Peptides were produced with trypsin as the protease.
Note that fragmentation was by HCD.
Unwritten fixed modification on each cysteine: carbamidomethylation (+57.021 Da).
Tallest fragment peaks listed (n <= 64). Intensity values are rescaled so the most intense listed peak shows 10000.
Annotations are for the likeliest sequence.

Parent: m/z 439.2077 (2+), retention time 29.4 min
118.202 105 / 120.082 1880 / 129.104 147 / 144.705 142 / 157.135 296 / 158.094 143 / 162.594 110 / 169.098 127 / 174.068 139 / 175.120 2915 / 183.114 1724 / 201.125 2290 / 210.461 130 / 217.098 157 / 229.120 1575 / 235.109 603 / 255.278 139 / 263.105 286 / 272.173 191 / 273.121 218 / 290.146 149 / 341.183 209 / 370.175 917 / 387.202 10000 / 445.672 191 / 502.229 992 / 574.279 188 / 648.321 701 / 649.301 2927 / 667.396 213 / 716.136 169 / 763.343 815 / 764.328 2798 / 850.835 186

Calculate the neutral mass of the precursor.
876.401 Da, which is the difference m/z − 1.00728 multiplied by 2.

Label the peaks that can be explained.
- y1, 175.120
- y2, 290.146
- y3, 387.202
- y4, 502.229
- y5, 649.301
- y6, 764.328
- b2, 229.120
- y1-NH3, 158.094
- y2-NH3, 273.121
- y3-NH3, 370.175
- a2, 201.125
- internal DF-CO, 235.109
- internal DF, 263.105
- F immonium, 120.082

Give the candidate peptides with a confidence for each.
LDFN(deam)PDR, probability 0.99

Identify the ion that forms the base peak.
m/z 387.202 is assigned as y3, that is, the last 3 residues (PDR), charge 1+.

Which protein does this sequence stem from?
Lanosterol 14-alpha demethylase (CYP51A1, Q16850), residues 425 to 431.

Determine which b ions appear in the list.
b2.

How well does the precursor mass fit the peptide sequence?
The calculated value is m/z 439.2061, and the resulting error is +3.5 ppm.